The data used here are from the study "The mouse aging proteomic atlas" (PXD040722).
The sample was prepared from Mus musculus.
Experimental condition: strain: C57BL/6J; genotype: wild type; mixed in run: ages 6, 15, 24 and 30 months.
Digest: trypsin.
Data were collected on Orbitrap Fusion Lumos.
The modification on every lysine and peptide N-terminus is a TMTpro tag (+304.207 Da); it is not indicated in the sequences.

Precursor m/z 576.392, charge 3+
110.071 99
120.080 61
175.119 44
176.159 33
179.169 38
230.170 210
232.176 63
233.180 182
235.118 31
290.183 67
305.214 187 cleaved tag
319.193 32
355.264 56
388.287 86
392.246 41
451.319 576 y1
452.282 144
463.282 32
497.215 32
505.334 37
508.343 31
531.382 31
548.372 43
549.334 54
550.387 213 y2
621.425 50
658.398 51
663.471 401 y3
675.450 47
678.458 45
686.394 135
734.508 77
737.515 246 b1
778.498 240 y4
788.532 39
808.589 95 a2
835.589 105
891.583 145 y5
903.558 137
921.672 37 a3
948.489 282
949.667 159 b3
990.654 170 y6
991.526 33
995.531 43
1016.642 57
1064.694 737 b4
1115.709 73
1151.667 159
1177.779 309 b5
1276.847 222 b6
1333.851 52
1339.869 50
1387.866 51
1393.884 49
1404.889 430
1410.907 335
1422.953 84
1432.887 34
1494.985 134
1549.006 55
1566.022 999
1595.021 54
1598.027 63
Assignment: KVLDIVK
Est. probability: 0.50
Not ruled out: KVIDLVK 0.50
Mass alone cannot separate the I and L versions.
Neutral mass: 1726.154 Da